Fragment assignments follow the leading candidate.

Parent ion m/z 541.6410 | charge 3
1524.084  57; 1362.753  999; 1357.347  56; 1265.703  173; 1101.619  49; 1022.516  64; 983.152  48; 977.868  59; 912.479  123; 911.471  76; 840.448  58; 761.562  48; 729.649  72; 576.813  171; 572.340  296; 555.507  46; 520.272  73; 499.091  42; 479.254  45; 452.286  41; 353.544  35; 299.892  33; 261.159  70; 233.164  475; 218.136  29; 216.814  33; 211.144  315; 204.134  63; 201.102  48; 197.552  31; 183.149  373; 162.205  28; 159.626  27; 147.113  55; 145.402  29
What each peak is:
mz,ion
147.113,y1+ +K
204.134,y2+ +G
572.340,y6+
911.471,y9+ +AMH
520.272,y10++ +Q
576.813,y11++ +I
1265.703,y12+ +L
1362.753,y13+ +P
261.159,b2+ +LF
1022.516,y10-NH3+
233.164,a2+
183.149,int(PL-CO)
211.144,int(PL)
452.286,int(PLIQ)
Best candidate: LFPLIQAMHPSLAGK
ID confidence: 99%
Runners-up: n/a
Mods: none
Formula: C76H123N19O18S
Error: -0.2 ppm
Matched intensity: 76%
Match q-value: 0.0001
Protein's organism: Mus musculus
Measured neutral mass: 1621.901 Da
Order not shown by the fragments: L1-F2, A7-H9, P10-A13

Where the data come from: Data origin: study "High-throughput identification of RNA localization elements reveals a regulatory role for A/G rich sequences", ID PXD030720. Taxon: Mus musculus. Cleaved with trypsin. Mass spectrometer: Q Exactive HF. The peak lists were processed by MaxQuant, which moves fragments of known charge to their 1+ m/z.